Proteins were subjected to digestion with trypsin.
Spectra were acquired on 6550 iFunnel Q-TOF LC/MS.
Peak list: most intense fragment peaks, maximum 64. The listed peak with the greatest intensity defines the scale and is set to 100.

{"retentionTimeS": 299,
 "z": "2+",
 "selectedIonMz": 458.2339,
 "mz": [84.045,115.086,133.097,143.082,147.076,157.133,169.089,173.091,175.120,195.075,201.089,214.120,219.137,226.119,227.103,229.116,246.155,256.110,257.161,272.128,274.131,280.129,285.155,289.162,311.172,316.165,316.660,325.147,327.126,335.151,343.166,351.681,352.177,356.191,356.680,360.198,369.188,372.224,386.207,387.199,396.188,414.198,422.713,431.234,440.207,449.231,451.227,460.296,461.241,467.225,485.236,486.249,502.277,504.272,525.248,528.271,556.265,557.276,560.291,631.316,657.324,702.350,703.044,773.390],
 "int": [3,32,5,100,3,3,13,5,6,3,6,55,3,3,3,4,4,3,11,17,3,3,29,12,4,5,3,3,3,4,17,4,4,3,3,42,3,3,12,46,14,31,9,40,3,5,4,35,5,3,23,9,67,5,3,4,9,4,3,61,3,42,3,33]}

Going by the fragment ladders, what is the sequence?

From precursor m/z 458.2339 and charge 2+, the neutral mass comes to 914.453 Da.

y series, reading in from the C-terminus, initial value water plus a proton (19.018):
y1 175.120: +156.102 = R
y2 289.162: +114.042 = N
y3 360.198: +71.036 = A
y4 431.234: +71.036 = A
y5 502.277: +71.043 = A
y6 631.316: +129.039 = E
y7 702.350: +71.034 = A
y8 773.390: +71.040 = A
Taking the last y ion from MH+ leaves 142.07 = a gap consistent with A + A

b fragments, read from the N-terminus, starting with one proton (1.007):
b2 143.082: +142.075 = a gap consistent with A + A
b3 214.120: +71.038 = A
b4 285.155: +71.035 = A
b5 414.198: +129.043 = E
b6 485.236: +71.038 = A
b7 556.265: +71.029 = A
Difference between MH+ less water and the last b ion: 341.18 = a gap that this step does not resolve

That gives {142.075}AAEAAANR; these steps do not settle the rest.

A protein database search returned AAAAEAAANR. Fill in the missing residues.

The gap of 142.075 is AA, calculated 142.074.
Total: 914.457 Da calculated, 914.453 Da from the precursor.

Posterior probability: 0.99
Assignments: immonium E-H2O 84.045, a2 115.086, b2 143.082, internal-AE-CO 173.091, y1 175.120, internal-AE 201.089, b3 214.120, a4 257.161, b4 285.155, y2 289.162, y6++ 316.165, y3-NH3 343.166, y7++ 351.681, y3 360.198, a5 386.207, y8++ 387.199, b5-H2O 396.188, b5 414.198, y9++ 422.713, y4 431.234, precursor-H2O++ 449.231, b6-H2O 467.225, b6 485.236, y5 502.277, b7 556.265, y6 631.316, y7 702.350, y8 773.390